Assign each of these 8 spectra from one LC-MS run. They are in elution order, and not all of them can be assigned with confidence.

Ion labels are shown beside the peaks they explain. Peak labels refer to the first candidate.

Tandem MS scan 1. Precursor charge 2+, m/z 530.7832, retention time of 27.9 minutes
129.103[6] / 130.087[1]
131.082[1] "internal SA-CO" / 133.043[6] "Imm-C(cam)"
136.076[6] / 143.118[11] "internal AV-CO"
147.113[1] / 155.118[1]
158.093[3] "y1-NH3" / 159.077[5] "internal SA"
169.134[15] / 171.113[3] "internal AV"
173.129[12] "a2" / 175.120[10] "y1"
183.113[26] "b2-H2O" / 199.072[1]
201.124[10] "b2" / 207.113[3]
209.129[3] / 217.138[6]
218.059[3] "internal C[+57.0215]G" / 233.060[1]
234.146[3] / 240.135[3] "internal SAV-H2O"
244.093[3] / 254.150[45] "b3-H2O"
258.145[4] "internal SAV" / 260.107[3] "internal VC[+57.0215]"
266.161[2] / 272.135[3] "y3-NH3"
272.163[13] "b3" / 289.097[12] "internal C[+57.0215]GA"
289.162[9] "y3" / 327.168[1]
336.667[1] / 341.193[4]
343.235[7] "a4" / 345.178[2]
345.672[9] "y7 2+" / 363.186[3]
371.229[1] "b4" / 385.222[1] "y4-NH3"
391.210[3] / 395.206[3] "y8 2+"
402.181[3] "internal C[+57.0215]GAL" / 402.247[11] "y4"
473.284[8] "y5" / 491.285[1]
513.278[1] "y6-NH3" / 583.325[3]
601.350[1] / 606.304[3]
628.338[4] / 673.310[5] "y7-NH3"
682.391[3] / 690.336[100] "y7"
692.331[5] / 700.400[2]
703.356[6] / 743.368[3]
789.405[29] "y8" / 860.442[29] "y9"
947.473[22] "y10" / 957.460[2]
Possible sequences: {"LSAVC[+57.0215]GALGGR": "high, 99%"}

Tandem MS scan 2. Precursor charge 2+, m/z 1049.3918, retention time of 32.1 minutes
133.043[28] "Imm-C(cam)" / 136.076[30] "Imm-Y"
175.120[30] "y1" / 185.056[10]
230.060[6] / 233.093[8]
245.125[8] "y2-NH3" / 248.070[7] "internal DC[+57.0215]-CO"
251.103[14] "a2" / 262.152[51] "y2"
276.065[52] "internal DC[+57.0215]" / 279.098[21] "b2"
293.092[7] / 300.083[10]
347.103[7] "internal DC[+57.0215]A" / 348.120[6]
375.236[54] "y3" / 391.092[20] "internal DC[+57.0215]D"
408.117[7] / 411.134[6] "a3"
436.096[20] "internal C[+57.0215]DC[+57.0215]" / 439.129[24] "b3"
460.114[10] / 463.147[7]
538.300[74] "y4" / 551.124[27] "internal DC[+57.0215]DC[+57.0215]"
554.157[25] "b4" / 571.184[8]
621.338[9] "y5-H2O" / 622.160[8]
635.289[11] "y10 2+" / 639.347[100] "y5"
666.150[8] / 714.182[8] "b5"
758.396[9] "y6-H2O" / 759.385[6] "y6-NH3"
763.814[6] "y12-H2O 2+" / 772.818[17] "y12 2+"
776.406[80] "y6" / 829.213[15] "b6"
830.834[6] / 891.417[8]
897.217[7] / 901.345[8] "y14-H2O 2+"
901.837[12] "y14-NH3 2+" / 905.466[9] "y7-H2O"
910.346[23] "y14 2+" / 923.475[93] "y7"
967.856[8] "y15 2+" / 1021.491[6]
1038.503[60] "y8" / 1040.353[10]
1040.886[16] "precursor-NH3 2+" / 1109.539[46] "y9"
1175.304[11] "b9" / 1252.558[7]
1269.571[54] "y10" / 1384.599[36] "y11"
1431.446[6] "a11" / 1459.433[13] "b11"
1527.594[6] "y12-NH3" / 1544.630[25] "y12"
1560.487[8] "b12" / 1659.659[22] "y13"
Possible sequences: {"YDC[+57.0215]DC[+57.0215]DC[+57.0215]ADFHTYLSR": "high, 99%"}

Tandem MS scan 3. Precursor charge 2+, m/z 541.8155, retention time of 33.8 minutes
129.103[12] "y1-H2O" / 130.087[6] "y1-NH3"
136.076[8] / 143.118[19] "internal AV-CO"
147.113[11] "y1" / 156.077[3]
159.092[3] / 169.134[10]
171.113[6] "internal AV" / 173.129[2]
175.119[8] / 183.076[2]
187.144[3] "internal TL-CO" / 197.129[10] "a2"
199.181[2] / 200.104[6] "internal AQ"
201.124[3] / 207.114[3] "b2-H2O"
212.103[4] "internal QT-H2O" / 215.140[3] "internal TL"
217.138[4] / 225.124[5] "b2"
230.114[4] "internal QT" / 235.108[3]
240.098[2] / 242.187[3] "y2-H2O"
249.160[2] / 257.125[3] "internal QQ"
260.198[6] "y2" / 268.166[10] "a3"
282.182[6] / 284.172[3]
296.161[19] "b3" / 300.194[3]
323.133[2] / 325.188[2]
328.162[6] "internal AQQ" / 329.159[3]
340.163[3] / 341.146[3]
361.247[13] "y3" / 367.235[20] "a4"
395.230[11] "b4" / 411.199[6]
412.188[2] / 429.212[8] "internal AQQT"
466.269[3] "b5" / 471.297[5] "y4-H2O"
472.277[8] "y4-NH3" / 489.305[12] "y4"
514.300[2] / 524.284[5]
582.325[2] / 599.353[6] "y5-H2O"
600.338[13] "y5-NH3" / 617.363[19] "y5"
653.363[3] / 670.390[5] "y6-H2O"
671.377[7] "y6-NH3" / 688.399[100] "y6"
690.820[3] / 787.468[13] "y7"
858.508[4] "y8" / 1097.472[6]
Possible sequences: {"[-17.0265]-QLAVAQQTLK": "high, 99%"}

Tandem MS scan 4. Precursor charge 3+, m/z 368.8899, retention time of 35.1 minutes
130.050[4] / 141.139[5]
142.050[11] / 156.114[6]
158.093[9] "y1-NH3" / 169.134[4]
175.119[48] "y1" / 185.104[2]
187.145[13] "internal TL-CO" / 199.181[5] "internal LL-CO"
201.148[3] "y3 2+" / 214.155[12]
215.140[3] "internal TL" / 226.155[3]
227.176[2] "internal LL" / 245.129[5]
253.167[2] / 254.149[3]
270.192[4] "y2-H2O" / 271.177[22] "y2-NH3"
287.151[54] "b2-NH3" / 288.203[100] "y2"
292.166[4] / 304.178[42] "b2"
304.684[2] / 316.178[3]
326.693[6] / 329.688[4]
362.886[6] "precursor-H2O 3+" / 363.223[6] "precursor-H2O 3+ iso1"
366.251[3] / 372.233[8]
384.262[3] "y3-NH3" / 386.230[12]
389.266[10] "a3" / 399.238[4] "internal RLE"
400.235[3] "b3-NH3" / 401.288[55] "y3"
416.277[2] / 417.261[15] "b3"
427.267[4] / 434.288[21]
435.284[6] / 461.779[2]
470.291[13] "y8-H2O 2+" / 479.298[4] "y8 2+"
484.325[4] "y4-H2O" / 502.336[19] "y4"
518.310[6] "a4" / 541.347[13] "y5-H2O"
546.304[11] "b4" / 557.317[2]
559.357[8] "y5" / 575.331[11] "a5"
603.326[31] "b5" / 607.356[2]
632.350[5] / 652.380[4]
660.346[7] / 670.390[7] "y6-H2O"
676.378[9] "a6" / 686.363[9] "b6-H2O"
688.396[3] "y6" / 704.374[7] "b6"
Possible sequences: {"FRLEGTLLR": "high, 99%"}

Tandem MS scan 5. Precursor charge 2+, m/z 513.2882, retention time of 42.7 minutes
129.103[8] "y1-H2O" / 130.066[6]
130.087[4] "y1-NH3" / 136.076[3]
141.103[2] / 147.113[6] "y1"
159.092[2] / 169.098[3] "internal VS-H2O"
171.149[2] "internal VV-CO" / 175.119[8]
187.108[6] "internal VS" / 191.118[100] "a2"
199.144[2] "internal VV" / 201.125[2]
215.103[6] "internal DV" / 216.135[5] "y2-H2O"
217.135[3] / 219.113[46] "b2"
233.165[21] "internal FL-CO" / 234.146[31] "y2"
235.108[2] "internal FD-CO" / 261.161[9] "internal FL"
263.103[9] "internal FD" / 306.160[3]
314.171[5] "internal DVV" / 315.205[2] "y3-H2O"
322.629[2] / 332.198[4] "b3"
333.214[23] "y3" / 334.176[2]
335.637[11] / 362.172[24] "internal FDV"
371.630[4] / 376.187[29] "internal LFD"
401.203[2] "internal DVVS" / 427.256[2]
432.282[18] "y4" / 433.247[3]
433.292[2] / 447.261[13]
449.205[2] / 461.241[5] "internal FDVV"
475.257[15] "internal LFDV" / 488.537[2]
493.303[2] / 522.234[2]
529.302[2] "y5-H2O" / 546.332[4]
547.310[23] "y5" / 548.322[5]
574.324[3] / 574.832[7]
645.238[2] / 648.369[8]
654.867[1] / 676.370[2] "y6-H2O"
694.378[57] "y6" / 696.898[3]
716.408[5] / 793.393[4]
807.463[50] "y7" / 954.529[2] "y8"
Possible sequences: {"AFLFDVVSK": "high, 99%"}

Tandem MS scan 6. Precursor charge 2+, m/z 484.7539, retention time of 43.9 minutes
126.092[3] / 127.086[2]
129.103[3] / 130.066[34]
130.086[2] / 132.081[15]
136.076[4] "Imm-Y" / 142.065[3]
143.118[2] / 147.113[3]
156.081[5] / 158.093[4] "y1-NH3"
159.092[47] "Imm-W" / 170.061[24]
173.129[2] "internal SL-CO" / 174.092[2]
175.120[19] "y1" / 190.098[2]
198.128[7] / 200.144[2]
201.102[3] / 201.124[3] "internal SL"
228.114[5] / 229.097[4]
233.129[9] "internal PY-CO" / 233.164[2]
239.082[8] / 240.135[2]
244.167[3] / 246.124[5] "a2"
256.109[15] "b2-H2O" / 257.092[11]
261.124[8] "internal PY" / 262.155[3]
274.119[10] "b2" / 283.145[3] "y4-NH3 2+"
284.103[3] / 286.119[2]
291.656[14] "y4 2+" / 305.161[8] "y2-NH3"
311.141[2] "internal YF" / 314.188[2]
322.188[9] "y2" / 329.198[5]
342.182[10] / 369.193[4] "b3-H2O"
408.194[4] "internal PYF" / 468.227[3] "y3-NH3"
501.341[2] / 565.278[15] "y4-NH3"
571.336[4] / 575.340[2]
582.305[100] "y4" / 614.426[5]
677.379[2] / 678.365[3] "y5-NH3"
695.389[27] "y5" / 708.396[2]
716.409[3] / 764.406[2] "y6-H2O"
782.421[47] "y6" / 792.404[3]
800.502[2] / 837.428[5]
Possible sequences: {"WSLPYFR": "high, 98%"}

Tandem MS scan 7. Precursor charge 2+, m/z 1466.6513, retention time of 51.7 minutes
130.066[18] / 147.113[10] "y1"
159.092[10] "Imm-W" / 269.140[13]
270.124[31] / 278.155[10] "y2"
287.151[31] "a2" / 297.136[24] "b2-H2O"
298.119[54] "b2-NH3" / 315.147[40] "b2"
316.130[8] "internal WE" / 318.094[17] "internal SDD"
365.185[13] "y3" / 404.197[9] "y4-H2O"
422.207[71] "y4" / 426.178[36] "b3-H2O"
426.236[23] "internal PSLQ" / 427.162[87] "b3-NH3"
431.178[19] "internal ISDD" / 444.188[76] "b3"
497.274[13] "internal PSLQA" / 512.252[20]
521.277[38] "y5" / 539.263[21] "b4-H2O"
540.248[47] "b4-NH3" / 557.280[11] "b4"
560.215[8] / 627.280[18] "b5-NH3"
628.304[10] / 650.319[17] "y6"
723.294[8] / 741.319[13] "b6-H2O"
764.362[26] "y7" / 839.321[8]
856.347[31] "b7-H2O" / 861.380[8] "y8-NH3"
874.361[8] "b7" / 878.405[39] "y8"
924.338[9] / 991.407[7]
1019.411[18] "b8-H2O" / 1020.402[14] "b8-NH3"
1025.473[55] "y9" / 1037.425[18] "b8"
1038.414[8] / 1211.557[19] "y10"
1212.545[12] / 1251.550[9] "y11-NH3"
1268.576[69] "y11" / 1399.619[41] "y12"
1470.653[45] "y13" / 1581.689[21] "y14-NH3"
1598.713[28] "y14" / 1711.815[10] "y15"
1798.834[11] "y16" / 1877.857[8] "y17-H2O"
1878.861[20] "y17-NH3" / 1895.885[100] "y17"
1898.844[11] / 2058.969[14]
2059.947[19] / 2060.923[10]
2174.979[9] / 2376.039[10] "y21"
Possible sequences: {"QWEISDDYPSLQAMGWFNNEVGSMK": "high, 99%"}

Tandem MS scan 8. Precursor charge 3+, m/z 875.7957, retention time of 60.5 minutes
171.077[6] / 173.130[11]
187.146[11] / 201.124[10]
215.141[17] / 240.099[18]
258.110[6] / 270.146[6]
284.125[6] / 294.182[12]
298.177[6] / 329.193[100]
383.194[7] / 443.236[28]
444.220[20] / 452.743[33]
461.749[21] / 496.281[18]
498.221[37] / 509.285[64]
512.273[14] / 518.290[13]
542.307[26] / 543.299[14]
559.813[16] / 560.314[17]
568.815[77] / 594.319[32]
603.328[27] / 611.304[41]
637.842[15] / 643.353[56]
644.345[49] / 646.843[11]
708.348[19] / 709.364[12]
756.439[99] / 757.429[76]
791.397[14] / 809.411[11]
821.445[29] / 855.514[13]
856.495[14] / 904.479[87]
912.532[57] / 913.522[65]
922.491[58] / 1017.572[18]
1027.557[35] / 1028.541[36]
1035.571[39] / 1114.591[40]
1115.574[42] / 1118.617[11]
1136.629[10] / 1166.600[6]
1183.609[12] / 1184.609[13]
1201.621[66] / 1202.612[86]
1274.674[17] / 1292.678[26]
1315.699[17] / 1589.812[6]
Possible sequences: unidentified
Part of the spectrum fits: IPADVDPLTITSSLSSDGVLTVNGPR, 3+, precursor 875.46. Ions: y3 329.193 | y4 443.236 | y5 542.307 | b6 611.304 | y6 643.353 | y7 756.439 | b8 821.445 | y9 912.532 | b9 922.491 | y10 1027.557 | b10 1035.571 | y11 1114.591 | y12 1201.621 | y16 1589.812

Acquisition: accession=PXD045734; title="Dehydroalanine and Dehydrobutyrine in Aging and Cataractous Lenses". The sample derives from Homo sapiens. The protease here was trypsin. Mass spectrometer: Q Exactive. Fragmentation method: HCD.